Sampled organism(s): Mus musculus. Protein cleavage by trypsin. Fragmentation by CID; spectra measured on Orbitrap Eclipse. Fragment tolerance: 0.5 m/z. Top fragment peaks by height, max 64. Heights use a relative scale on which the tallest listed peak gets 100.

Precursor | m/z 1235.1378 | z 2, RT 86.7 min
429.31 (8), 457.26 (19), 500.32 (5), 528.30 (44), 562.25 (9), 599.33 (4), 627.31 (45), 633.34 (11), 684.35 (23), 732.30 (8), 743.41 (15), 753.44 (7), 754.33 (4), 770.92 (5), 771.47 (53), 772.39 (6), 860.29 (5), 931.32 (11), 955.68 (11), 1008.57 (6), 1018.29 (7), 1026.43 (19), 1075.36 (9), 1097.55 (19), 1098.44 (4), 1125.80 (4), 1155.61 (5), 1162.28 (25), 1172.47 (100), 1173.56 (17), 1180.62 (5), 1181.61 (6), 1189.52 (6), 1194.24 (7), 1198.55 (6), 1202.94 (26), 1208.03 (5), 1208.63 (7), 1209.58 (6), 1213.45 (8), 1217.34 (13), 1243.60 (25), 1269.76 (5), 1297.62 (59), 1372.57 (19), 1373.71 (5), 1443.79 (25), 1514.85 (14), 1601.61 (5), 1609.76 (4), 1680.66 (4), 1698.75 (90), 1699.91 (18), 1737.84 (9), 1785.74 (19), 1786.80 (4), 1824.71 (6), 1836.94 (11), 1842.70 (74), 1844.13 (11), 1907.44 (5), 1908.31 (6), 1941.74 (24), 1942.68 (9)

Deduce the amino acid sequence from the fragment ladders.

The precursor appears at m/z 1235.1378 with charge 2+; its neutral mass is 2468.261 Da.

With water plus a proton (19.018) as the starting point, the y ladder from the C-terminus reads:
y ion 562.25: +543.23 = a mass that would fit K(+229.16) + W
y ion 633.34: +71.09 = A
y ion 732.30: +98.96 = V
y ion 860.29: +127.99 = Q
y ion 931.32: +71.03 = A
y ion 1075.36: +144.04 = a mass that would fit G + S
y ion 1172.47: +97.11 = P
y ion 1243.60: +71.13 = A
y ion 1372.57: +128.97 = E
y ion 1443.79: +71.22 = A
y ion 1514.85: +71.06 = A
y ion 1601.61: +86.76 = S
y ion 1698.75: +97.14 = P
y ion 1785.74: +86.99 = S
y ion 1842.70: +56.96 = G
y ion 1941.74: +99.04 = V
Gap from the last y ion to MH+: 527.53 = a gap, not read here

From a start of one proton (1.007), the b ions read from the N-terminal end:
b2 457.26: +456.25 = a mass that would fit A + R, or L/I + N, or Q + V, after taking off the terminal +229.16
b3 528.30: +71.04 = A
b4 627.31: +99.01 = V
b5 684.35: +57.04 = G
b6 771.47: +87.12 = S
b ion 1026.43: +254.96 = a mass that would fit R + V
b ion 1097.55: +71.12 = A
b ion 1297.62: +200.07 = a mass that would fit A + E, or L/I + S, or T + V
b ion 1609.76: +312.14 = tentatively R + R
b ion 1737.84: +128.08 = Q
b ion 1836.94: +99.10 = V

These singly charged ions give only part of the sequence: [456.25 Da]AVGSPSAAEAP[144.04 Da]AQVA[543.23 Da].

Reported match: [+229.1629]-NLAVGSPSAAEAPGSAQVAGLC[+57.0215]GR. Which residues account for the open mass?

456.25 = [+229.1629]-NL (calculated 456.290)
144.04 = GS (calculated 144.053)
543.23 = GLC[+57.0215]GR (calculated 543.259)
Peptide mass: 2468.264 Da (calculated).

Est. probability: 99%
Fragment matches: y5 (562.25), y6 (633.34), y7 (732.30), y8 (860.29), y9 (931.32), y11 (1075.36), y12 (1172.47), y13 (1243.60), y14 (1372.57), y15 (1443.79), y16 (1514.85), y17 (1601.61), y18 (1698.75), y19 (1785.74), y20 (1842.70), y21 (1941.74), b2 (457.26), b3 (528.30), b4 (627.31), b5 (684.35), b6 (771.47), b9 (1026.43), b10 (1097.55), b12 (1297.62), b16 (1609.76), b17 (1737.84), b18 (1836.94), y12-NH3 (1155.61), y18-H2O (1680.66), y20-H2O (1824.71), b6-H2O (753.44), b9-H2O (1008.57), b11-H2O (1208.63), a2 (429.31), a3 (500.32), a4 (599.33), a6 (743.41), a11 (1198.55), b6 isotope (772.39), b10 isotope (1098.44), y12 isotope (1173.56), y14 isotope (1373.71), y18 isotope (1699.91), y19 isotope (1786.80), y21 isotope (1942.68)